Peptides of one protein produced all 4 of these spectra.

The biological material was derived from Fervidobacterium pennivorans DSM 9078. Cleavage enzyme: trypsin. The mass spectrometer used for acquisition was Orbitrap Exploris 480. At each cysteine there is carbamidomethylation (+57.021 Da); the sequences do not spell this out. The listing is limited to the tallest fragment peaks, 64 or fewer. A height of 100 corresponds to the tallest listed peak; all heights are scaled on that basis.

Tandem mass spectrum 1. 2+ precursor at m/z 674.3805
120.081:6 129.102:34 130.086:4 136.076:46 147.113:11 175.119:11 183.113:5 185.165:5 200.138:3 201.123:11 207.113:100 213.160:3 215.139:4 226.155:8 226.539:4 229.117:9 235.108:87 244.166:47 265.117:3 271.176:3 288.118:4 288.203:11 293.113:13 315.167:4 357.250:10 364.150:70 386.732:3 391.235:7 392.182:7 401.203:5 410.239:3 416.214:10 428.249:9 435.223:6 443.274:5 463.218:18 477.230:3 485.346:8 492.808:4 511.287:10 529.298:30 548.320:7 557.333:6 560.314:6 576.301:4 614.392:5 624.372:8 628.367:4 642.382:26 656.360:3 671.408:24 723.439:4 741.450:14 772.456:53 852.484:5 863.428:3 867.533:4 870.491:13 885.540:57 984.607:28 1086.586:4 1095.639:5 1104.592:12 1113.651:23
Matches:
#1 AYEVLTGEKLPK (confidence 99%)
Identified fragments:
- y1, 147.11
- y2, 244.17
- y3, 357.25
- y4, 485.35
- y5, 614.39
- y6, 671.41
- y7, 772.46
- y7^2+, 386.73
- y8, 885.54
- y8^2+, 443.27
- y9, 984.61
- y9^2+, 492.81
- y10, 1113.65
- y10^2+, 557.33
- b2, 235.11
- b3, 364.15
- b4, 463.22
- b5, 576.30
- b10, 1104.59
- y1-H2O, 129.10
- y1-NH3, 130.09
- y2-H2O, 226.16
- y8-H2O, 867.53
- y10-H2O, 1095.64
- y10-H2O^2+, 548.32
- b10-H2O, 1086.59
- a2, 207.11
- a4, 435.22
- internal VL-CO, 185.17
- internal EV-CO, 201.12
- internal VL, 213.16
- internal LT, 215.14
- internal EV, 229.12
- internal YE-CO, 265.12
- internal TGE, 288.12
- internal YE, 293.11
- internal GEK, 315.17
- internal YEV, 392.18
- internal LTGE, 401.20
- internal TGEK, 416.21
- internal GEKL, 428.25
- imm Y, 136.08

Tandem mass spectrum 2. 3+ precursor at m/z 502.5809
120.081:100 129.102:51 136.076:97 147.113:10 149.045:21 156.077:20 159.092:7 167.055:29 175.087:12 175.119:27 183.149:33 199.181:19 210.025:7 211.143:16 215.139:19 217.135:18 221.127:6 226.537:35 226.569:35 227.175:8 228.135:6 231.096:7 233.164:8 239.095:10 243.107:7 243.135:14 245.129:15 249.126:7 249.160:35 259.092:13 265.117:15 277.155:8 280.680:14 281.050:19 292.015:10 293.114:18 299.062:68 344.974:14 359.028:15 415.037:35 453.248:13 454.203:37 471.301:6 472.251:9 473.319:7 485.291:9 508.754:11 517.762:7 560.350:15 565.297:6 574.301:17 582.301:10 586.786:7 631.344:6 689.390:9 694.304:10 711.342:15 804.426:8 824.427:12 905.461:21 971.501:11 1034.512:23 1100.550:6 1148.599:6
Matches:
#1 LYEEFLEKPNSH (confidence 99%)
Identified fragments:
- y1, 156.08
- y2, 243.11
- y4, 454.20
- y5, 582.30
- y6, 711.34
- y7, 824.43
- y8, 971.50
- y9, 1100.55
- b2, 277.16
- b8-H2O, 1034.51
- b8-H2O^2+, 517.76
- a2, 249.16
- imm F, 120.08
- imm Y, 136.08

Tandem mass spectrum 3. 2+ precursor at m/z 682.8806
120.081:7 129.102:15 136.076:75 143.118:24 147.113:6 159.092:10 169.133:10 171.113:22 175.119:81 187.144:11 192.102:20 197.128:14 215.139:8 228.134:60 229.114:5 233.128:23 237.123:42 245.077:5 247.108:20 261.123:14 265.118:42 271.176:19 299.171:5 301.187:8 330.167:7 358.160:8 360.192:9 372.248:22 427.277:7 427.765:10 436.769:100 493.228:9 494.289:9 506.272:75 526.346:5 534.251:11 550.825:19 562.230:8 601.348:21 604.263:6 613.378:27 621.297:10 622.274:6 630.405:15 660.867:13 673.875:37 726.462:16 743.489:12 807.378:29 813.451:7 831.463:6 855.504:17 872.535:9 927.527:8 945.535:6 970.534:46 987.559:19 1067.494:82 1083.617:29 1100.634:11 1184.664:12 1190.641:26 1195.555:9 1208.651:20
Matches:
#1 YTIDELSVLRR (confidence 99%)
Identified fragments:
- y1, 175.12
- y5, 630.41
- y6, 743.49
- y6^2+, 372.25
- y7, 872.54
- y7^2+, 436.77
- y8, 987.56
- y9, 1100.63
- y9^2+, 550.83
- y10^2+, 601.35
- b2, 265.12
- b4, 493.23
- b5, 622.27
- b10, 1190.64
- y3-NH3, 427.28
- y4-NH3, 526.35
- y5-NH3, 613.38
- y6-NH3, 726.46
- y7-NH3, 855.50
- y7-H2O^2+, 427.77
- y8-NH3, 970.53
- y9-NH3, 1083.62
- y10-NH3, 1184.66
- b2-H2O, 247.11
- b3-H2O, 360.19
- b5-H2O, 604.26
- a2, 237.12
- precursor-H2O^2+, 673.88
- internal TI-CO, 187.14
- internal TI-H2O, 197.13
- internal TI, 215.14
- internal DE, 245.08
- internal TID, 330.17
- internal IDE, 358.16
- imm Y, 136.08

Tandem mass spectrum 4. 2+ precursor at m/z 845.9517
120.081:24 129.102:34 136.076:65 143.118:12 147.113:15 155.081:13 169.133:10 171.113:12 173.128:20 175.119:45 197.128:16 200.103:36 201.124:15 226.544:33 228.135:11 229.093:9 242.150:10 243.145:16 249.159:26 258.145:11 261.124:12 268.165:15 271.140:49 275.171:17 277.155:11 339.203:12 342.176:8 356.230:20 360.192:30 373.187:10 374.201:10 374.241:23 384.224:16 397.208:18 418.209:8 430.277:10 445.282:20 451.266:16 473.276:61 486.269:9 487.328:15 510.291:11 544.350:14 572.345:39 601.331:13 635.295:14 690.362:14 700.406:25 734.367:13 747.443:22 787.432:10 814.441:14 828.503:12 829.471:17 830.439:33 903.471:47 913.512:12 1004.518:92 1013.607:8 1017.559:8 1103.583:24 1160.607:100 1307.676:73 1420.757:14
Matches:
#1 GAAALFGVTGGVMEAALR (confidence 99%)
Identified fragments:
- y1, 175.12
- y4, 430.28
- y6, 690.36
- y9, 903.47
- y10, 1004.52
- y11, 1103.58
- y12, 1160.61
- y13, 1307.68
- y14, 1420.76
- b3, 200.10
- b4, 271.14
- b5, 384.22
- a4, 243.15
- a5, 356.23
- internal GVT, 258.15
- imm F, 120.08

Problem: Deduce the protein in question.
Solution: Hydrogenase, Fe-only (Ferpe_0292, H9UA90).

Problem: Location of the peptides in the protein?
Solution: GAAALFGVTGGVMEAALR (413-430), AYEVLTGEKLPK (432-443), YTIDELSVLRR (527-537), LYEEFLEKPNSH (547-558).

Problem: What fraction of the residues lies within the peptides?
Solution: Covered residues: 53/588 (9%).